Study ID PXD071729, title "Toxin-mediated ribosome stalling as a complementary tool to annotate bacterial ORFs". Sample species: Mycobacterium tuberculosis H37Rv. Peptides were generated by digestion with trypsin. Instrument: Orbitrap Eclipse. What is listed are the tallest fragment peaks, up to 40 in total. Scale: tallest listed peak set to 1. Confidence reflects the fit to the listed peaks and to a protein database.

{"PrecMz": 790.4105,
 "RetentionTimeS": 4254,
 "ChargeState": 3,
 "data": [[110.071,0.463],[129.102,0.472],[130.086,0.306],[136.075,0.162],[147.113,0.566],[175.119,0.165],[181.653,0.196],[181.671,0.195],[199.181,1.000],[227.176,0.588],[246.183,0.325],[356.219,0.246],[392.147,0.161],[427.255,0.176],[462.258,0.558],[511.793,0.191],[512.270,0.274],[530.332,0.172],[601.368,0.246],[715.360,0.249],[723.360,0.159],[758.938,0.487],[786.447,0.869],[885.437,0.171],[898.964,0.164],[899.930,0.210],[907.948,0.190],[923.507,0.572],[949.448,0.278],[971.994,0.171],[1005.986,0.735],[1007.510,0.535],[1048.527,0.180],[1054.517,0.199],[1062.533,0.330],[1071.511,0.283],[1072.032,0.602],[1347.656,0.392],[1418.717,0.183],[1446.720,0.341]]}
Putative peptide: LLEAQQQLANSEVHGQAGGGLVK with a sodium ion in place of a proton (+21.982 Da) (unlocalised) 90%
Protein match: Nucleoid-associated protein Rv3716c (Rv3716c, P9WNR9)
Organism: Mycobacterium tuberculosis
Precursor neutral mass: 2368.210 Da
Marked peaks:
  147.113 y1
  246.183 y2
  530.332 y6
  601.368 y7
  786.447 y9
  923.507 y10
  462.258 y10++
  511.793 y11++
  723.360 y15++
  971.994 y19++
  1007.510 y20++
  1072.032 y21++
  227.176 b2
  356.219 b3
  427.255 b4
  1347.656 b12
  1446.720 b13
  1005.986 b20++
  1062.533 b21++
  129.102 y1-H2O
  130.086 y1-NH3
  898.964 y18-H2O++
  199.181 a2
  110.071 imm H